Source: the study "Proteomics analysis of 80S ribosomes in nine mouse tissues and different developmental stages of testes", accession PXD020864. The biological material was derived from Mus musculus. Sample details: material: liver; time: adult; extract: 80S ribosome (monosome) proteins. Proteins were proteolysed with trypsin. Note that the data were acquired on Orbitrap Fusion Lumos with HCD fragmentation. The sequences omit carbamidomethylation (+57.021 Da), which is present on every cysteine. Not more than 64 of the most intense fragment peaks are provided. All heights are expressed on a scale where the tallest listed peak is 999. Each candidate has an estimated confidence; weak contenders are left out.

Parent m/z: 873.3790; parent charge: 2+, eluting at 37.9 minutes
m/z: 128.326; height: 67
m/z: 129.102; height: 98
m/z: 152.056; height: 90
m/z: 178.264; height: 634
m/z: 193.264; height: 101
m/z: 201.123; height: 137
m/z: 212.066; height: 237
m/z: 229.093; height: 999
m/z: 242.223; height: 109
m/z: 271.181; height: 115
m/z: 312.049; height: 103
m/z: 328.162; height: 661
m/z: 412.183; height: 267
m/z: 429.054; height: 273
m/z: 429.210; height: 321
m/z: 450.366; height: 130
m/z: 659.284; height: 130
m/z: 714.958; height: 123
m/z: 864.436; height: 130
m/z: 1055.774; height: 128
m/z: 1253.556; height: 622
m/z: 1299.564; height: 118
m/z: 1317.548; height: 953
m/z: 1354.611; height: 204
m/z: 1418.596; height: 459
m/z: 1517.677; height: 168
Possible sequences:
#1 NNVTPDM(ox)MEEMYKK (0.20)
#2 NNVTPDMM(ox)EEMYKK (0.20)
#3 NNVTPDMMEEM(ox)YKK (0.20)
#4 none of these (0.40)
Measured neutral mass: 1744.743 Da
Assignments for the leading candidate: y1-H2O (129.102), internal-VT (201.123), b2-NH3 (212.066), b2 (229.093), b3 (328.162), b4-NH3 (412.183), b4 (429.210), y10++ (659.284), y10-CH4SO (1253.556), y10-H2O (1299.564), y10 (1317.548), y11-CH4SO (1354.611), y11 (1418.596), y12 (1517.677)